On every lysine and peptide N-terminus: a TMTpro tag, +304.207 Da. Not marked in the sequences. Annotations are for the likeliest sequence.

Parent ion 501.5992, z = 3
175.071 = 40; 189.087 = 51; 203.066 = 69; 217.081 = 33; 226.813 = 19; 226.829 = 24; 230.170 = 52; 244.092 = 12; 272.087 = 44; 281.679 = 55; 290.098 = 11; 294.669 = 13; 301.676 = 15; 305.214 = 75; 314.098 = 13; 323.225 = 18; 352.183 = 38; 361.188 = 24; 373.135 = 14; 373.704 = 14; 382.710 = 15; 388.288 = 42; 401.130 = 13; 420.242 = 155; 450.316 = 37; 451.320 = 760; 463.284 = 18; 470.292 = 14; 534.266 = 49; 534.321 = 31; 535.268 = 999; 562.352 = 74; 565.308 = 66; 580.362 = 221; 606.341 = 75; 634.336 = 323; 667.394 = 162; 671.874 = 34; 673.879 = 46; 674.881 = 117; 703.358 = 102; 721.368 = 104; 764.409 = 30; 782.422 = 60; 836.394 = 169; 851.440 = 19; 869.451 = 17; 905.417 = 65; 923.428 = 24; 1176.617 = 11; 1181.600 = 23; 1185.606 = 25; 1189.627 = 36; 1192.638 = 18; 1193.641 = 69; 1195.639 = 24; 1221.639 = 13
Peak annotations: internal-SD-CO = 175.071; internal-SE-CO = 189.087; internal-SD = 203.066; internal-SE = 217.081; internal-SDS-H2O = 272.087; y2-H2O^2 = 281.679; internal-SDS = 290.098; intact tag = 305.214; y4-H2O^2 = 382.710; b1 = 420.242; y1 = 451.320; b2 = 535.268; y2-H2O = 562.352; y2 = 580.362; a3 = 606.341; b3 = 634.336; y3 = 667.394; b4-H2O = 703.358; b4 = 721.368; y4-H2O = 764.409; y4 = 782.422; b5 = 836.394; y5-H2O = 851.440; y5 = 869.451; b6-H2O = 905.417; b6 = 923.428
Call: N(+0.98)DVSDSEK
Confidence in the match: confident
Modified residues: deamidation on N1
Monoisotopic mass: 1501.7757 Da
Intensity explained: 80%
Bonds covered: 7 of 7
Order not fixed by the main ion series: none

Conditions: Protease used: trypsin. The data come from Orbitrap Fusion Lumos.